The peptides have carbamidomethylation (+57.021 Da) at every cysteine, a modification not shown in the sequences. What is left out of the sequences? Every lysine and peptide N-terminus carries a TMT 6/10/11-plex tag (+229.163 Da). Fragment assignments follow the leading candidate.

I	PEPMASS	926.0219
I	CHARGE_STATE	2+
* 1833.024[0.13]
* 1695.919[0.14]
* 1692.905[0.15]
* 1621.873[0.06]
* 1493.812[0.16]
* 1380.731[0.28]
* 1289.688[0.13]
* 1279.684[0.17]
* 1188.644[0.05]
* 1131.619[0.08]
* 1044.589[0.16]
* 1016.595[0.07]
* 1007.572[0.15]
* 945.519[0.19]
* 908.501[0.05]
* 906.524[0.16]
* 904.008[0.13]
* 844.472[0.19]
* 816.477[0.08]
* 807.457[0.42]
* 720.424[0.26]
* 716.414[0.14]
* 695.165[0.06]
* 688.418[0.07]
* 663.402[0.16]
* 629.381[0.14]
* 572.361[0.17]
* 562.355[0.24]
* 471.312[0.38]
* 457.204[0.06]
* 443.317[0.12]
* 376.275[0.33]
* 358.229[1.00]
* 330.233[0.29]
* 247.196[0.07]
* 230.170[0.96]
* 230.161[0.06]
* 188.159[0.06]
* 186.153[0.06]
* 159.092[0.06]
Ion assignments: 159.092 W immonium | 230.170 whole tag | 330.233 a1 | 358.229 b1 | 376.275 y1 | 443.317 a2 | 471.312 b2 | 562.355 y2 | 572.361 b3 | 629.381 b4 | 663.402 y3 | 688.418 a5 | 716.414 b5 | 720.424 y4 | 807.457 y5 | 816.477 a6 | 844.472 b6 | 906.524 y6 | 945.519 b7 | 1007.572 y7 | 1016.595 a8 | 1044.589 b8 | 1131.619 b9 | 1188.644 b10 | 1279.684 y10 | 1289.688 b11 | 1380.731 y11 | 1493.812 y12
Suggested sequence: QITGSQTVSGTWK
Match confidence: 0.99
PTMs: only the fixed ones; Elemental formula: C76[13C]8H137N19[15N]2O25; Monoisotopic mass: 1850.0304 Da; Precursor mass error: -0.6 ppm; Cleavages seen: 12 of 12; Observed mass: 1850.029 Da; Order taken from the database: none

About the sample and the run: Enzymatic digestion was performed using trypsin. MS instrument: Orbitrap Fusion Lumos.